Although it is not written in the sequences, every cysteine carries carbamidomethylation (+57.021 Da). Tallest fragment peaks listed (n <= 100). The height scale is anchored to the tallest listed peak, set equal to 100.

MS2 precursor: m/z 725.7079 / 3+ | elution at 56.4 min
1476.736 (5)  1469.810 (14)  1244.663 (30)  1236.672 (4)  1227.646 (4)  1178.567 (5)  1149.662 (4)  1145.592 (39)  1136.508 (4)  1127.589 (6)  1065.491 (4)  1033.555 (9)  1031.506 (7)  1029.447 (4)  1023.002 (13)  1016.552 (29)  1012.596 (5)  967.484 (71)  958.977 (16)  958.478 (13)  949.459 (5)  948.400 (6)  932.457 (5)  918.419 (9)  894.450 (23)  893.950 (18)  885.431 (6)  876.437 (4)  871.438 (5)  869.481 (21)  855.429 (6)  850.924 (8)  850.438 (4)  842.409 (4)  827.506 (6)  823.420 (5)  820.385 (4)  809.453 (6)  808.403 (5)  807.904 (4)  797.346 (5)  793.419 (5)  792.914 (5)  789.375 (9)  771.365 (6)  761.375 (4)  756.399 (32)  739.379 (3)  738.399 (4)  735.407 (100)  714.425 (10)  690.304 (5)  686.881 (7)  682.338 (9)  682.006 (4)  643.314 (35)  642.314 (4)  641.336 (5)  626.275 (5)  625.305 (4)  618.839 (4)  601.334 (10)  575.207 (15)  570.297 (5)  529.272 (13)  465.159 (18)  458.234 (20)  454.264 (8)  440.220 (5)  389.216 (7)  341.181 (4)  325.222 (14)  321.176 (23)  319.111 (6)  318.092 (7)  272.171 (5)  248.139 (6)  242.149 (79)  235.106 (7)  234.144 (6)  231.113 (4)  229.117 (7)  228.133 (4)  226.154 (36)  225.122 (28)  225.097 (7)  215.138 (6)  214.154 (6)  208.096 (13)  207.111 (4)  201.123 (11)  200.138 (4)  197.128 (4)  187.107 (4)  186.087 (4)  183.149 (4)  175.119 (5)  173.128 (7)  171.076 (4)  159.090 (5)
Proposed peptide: IQFSDDPKVEFLLNAHSSK (high)
Modifications: none | Elemental formula: C98H151N25O31 | Monoisotopic mass: 2174.1008 Da | Explained intensity: 75% | Bond coverage: 17 of 18 | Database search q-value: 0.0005 | From protein: Collagen alpha-3(VI) chain (COL6A3, P12111) | Protein positions: 1274-1292 | Species: Homo sapiens | Measured neutral mass: 2174.102 Da | Peptide ends: one end was not made by the enzyme | Residues the ladder does not order: S18-K19
Fragment assignments:
internal NA	186.087
internal LN-CO	200.138
internal VE-CO	201.123
internal FS-CO	207.111
a2	214.154
internal HS	225.097
b2-NH3	225.122
internal PK	226.154
internal LN	228.133
internal VE	229.117
y2	234.144
internal FS	235.106
b2	242.149
internal SDD	318.092
y3	321.176
internal PKV	325.222
internal DPK	341.181
b3	389.216
y4-H2O	440.220
internal PKVE	454.264
y4	458.234
internal FSDD	465.159
y5	529.272
internal PKVEF	601.334
y6-H2O	625.305
y6	643.314
y12++	686.881
y13++	735.407
y7-NH3	739.379
y7	756.399
y14++	792.914
y14++ isotope	793.419
y15++	850.438
b15-NH3++	850.924
y8	869.481
y16-NH3++	885.431
y16++	893.950
y16++ isotope	894.450
y17-H2O++	958.478
y17-NH3++	958.977
y17++	967.484
y9	1016.552
y18-NH3++	1023.002
y18++	1031.506
y10-H2O	1127.589
y10	1145.592
y11	1244.663
y13	1469.810

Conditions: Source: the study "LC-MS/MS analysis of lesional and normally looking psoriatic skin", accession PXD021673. Derived from Homo sapiens. Sample conditions: material: healthy skin; clinical group: healthy volunteer. Enzyme used for proteolysis: trypsin. The instrument in this experiment was Q Exactive; ions were fragmented by HCD.